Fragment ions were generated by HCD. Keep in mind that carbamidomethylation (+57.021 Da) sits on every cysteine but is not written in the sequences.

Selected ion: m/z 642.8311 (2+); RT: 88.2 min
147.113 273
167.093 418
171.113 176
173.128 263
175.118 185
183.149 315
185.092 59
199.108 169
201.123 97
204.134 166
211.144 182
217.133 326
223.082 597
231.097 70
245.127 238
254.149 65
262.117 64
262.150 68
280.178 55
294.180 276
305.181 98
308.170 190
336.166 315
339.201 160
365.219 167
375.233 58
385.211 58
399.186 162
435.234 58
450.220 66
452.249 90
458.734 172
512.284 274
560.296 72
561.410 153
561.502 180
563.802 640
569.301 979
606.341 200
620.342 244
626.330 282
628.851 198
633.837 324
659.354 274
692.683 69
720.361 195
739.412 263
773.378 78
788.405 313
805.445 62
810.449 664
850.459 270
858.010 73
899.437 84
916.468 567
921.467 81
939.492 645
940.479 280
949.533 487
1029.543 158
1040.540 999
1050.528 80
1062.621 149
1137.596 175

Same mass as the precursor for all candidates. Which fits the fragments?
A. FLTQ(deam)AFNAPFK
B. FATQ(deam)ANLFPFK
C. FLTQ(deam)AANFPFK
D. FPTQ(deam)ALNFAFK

(D)
How many b and y ions match? 4 for A, 4 for B, 4 for C and 13 for D.

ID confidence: 0.90
Ions assigned:
y1 147.113
a2 217.133
b2 245.127
y2 294.180
y3 365.219
internal PTQ(deam)A 399.186
y4 512.284
y10-H2O++ 560.296
y10++ 569.301
y5 626.330
parent-H2O++ 633.837
y6 739.412
b7 773.378
y7 810.449
y8 939.492
y9 1040.540
y10 1137.596